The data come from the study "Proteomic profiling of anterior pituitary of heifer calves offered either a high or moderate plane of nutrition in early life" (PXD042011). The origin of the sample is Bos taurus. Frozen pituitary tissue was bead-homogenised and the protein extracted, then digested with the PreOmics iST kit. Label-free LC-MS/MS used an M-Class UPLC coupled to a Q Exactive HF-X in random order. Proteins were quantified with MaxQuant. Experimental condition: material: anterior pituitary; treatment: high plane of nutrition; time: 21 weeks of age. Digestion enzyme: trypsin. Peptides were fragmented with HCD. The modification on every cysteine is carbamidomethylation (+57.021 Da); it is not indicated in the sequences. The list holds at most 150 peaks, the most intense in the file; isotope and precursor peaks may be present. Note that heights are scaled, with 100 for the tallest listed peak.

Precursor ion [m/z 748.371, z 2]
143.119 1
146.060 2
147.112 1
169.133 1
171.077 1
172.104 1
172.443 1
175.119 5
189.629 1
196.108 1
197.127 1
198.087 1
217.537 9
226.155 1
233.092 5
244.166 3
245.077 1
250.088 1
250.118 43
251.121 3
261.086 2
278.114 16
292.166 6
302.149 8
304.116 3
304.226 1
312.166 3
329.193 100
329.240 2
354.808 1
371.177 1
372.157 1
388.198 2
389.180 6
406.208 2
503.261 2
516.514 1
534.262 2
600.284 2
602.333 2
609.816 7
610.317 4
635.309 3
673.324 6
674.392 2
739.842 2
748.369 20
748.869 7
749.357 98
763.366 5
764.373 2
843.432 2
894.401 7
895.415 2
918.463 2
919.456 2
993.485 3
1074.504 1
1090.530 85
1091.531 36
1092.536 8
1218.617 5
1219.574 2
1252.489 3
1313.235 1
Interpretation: NYKPVMQTTGNSR, firm
Calculated monoisotopic mass: 1494.7249 Da
Explained intensity: 51%
Bond coverage: 8 of 12
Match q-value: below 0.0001
Taxon: Bos taurus
Order taken from the database: N1-Y2, T9-S12
Fragment annotation:
169.133 → int. PV-CO
175.119 → y(1)
197.127 → int. PV
226.155 → int. KP
250.118 → a(2)
251.121 → a(2) iso1
261.086 → b(2)-NH3
278.114 → b(2)
292.166 → int. YK
388.198 → b(3)-H2O
389.180 → b(3)-NH3
406.208 → b(3)
503.261 → b(4)
534.262 → y(5)
602.333 → b(5)
609.816 → y(11)^2+
610.317 → y(11)^2+ iso1
635.309 → y(6)
748.369 → parent^2+
748.869 → parent^2+ iso1
763.366 → y(7)
764.373 → y(7) iso1
894.401 → y(8)
993.485 → y(9)
1090.530 → y(10)
1091.531 → y(10) iso1
1092.536 → y(10) iso2
1218.617 → y(11)